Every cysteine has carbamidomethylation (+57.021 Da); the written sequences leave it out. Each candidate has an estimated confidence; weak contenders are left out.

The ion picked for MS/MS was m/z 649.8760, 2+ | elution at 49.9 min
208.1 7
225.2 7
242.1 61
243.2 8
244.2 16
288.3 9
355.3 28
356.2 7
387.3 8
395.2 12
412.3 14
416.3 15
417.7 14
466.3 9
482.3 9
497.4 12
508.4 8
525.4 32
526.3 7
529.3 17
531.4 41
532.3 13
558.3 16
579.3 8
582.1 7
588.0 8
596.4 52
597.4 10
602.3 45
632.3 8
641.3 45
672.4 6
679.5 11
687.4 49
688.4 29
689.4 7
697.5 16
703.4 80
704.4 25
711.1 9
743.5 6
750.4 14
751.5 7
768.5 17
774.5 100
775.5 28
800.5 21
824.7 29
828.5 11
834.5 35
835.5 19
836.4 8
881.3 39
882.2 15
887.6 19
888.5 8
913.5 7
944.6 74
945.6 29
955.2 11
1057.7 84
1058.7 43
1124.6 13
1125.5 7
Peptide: LQIGLATADQIR
Match probability: 99%
Modifications: none; Molecular formula: C56H99N17O18; Calculated monoisotopic mass: 1297.7354 Da; Precursor mass error: +1.6 ppm; Explained intensity: 70%; Protein: DNA-directed RNA polymerase subunit beta' (rpoC, A0A9X5LVD1); Residues: 10-21; Measured neutral mass: 1297.737 Da; Stretches of unproven order: L1-Q2
Marked peaks: 774.5 y(7), 1057.7 y(10), 703.4 y(6), 944.6 y(9), 242.1 b(2), 596.4 b(6), 602.3 y(5), 641.3 precursor-18^2, 1058.7 y(10)+i, 531.4 y(4), 525.4 b(5), 945.6 y(9)+i, 775.5 y(7)+i, 355.3 b(3), 704.4 y(6)+i, 887.6 y(8), 768.5 b(8), 529.3 y(10)^2, 697.5 b(7), 416.3 y(3), 750.4 b(8)-18, 412.3 b(4), 532.3 y(4)+i, 1124.6 b(11), 497.4 a(5), 395.2 b(4)-17, 679.5 b(7)-18, 597.4 b(6)+i, 288.3 y(2), 508.4 b(5)-17, 888.5 y(8)+i, 579.3 b(6)-17, 526.3 b(5)+i, 356.2 b(3)+i, 1125.5 b(11)+i, 225.2 b(2)-17

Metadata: The sample was sourced from Cutibacterium granulosum DSM 20700. Proteolysis was carried out with trypsin. Measured on Orbitrap Fusion Lumos (CID). Expect fragment mass errors of up to 0.5 m/z.